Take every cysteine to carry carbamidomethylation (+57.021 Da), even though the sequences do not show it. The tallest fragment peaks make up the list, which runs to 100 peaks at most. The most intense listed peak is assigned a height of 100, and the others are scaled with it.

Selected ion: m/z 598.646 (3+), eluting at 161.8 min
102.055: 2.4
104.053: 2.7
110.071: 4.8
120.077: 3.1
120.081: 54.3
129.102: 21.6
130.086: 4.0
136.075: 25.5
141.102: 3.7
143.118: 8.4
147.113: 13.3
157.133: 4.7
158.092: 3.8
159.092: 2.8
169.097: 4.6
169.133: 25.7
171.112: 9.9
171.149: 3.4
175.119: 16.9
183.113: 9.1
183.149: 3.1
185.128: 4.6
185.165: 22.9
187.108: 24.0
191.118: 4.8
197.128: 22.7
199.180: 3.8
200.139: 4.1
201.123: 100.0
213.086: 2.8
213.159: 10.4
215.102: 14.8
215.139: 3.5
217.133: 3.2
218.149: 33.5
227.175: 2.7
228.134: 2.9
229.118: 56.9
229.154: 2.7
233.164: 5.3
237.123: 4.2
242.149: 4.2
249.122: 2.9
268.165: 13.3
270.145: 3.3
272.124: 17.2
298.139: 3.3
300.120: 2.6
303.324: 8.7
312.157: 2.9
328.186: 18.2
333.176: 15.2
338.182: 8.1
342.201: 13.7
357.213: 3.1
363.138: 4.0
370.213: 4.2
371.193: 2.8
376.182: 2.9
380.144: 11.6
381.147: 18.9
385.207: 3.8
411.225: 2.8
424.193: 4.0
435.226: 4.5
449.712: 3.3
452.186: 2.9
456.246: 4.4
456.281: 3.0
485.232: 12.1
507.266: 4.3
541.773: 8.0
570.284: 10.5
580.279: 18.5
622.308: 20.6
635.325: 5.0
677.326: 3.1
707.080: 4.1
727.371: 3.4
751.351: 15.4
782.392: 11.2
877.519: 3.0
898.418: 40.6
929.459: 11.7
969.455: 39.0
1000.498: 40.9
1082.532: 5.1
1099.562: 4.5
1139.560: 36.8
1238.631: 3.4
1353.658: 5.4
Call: DLLVDVGLAFEHFYR (99%)
Chemical formula: C85H124N20O23; Share of listed intensity explained: 61%; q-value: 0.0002; Neutral mass: 1792.916 Da; Order not shown by the fragments: D1-L2, H12-F13
Fragment annotation:
a2+	201.123
b2+	229.118
imm F	120.081
y6+	898.418
y7+	969.455
y9+	1139.560
imm Y	136.075
internal VD-CO	187.108
internal LV-CO	185.165
y4+	622.308
internal LVD	328.186
internal DVG	272.124
y1+	175.119
y5+	751.351
internal VD	215.102
b3+	342.201
y7++	485.232
y9++	570.284
internal LV	213.159
internal GL	171.112
internal GL-CO	143.118
y2+	338.182
y8++	541.773
y11+	1353.658
y8+	1082.532
imm H	110.071
internal LA-CO	157.133
internal LA	185.128
internal GLA	242.149
internal DVGL	385.207
y1-NH3+	158.092
internal LL-CO	199.180
y10+	1238.631
y6++	449.712
y11++	677.326
y5++	376.182
internal VDVG	371.193
internal LL	227.175
imm E	102.055

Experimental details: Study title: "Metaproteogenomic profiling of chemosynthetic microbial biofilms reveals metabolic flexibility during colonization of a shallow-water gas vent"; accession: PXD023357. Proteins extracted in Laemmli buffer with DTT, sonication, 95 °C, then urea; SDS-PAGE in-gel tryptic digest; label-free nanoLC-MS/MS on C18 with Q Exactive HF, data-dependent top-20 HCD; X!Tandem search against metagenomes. Sample details: organism: microbial mat metagenome (Epsilon- and Gammaproteobacteria); material: filamentous microbial biofilm; setting: shallow-water marine gas vent, about 3 m depth; extract: total protein, Laemmli buffer and urea, in-gel trypsin digest; method: label-free nanoLC-MS/MS, C18, Q Exactive HF, data-dependent acquisition. Protein cleavage by trypsin.